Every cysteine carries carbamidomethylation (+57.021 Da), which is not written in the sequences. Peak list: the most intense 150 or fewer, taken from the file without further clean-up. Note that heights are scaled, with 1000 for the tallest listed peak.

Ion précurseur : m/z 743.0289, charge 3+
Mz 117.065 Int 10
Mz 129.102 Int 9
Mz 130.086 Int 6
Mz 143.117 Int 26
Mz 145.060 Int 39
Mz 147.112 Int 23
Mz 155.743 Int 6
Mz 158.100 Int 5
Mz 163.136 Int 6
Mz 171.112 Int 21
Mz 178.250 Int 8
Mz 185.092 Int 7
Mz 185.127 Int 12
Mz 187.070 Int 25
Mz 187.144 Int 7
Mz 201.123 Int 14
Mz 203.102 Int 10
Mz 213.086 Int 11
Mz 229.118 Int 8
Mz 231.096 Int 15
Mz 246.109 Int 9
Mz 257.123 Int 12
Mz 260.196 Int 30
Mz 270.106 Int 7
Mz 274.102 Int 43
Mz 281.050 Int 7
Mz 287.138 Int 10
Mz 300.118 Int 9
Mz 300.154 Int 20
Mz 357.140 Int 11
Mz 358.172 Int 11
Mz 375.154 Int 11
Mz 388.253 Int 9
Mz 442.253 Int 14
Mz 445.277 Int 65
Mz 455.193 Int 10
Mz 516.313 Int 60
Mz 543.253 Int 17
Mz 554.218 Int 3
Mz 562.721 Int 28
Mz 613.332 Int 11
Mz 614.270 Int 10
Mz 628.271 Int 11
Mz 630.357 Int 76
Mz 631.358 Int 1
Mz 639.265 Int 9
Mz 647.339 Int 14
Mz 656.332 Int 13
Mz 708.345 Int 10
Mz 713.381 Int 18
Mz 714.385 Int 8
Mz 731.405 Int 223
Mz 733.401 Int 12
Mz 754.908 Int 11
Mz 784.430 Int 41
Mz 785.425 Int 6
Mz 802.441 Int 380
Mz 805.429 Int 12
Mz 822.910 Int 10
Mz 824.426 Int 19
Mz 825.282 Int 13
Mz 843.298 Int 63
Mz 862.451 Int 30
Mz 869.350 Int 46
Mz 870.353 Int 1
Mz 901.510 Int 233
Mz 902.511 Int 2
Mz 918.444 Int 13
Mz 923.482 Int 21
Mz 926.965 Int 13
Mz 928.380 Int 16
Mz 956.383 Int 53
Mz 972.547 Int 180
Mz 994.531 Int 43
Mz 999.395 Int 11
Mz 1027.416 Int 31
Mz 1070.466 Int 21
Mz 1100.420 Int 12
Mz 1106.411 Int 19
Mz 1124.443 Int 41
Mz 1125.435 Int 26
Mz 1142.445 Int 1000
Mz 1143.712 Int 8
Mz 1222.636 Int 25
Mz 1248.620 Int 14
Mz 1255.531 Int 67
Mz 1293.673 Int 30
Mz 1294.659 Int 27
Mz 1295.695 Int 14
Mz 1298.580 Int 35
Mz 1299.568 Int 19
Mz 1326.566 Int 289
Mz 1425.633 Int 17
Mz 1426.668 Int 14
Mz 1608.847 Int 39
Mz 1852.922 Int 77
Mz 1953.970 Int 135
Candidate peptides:
* SGETEDTTIADIAVATNAGQIK with a sodium ion in place of a proton (+21.982 Da) (unlocalised) | 90%
From protein: Enolase (eno, O69174)
Protein's organism: Staphylococcus aureus
Assigned peaks: b11 at 1142.45, y8 at 802.44, b13 at 1326.57, y9 at 901.51, y7 at 731.41, y10 at 972.55, y19 at 1953.97, y18 at 1852.92, y6 at 630.36, b12 at 1255.53, y4 at 445.28, y5 at 516.31, b3 at 274.10, b11-H2O at 1124.44, y8-H2O at 784.43, y16 at 1608.85, b2 at 145.06, y17^2 at 862.45, y13 at 1293.67, y2 at 260.20, AV-CO internal at 143.12, GE internal at 187.07, y12 at 1222.64, y1 at 147.11, AV internal at 171.11, b14 at 1425.63, ET internal at 231.10, y13^2 at 647.34, y9-H2O^2 at 442.25, y18^2 at 926.97, y18-NH3^2 at 918.44, AGQ internal at 257.12, IA internal at 185.13, b4-H2O at 357.14, ET-H2O internal at 213.09, y6-NH3 at 613.33, ATNA internal at 358.17, b4 at 375.15, a2 at 117.07, TT internal at 203.10, a3 at 246.11, y3 at 388.25, y1-H2O at 129.10, TT-H2O internal at 185.09, y1-NH3 at 130.09, y9 iso1 at 902.51, y6 iso1 at 631.36

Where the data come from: The sample was taken from Staphylococcus aureus. The study asks how Staphylococcus aureus maintains population fitness in stationary phase after growth with excess glucose, proposing that acetate-induced protein damage triggers ClpXP-dependent cell death by degrading antioxidant capacity. Proteomes of a clpP mutant and wild type were compared in stationary phase, with three biological replicates per group. The protease here was trypsin. MS instrument: Orbitrap Fusion Lumos.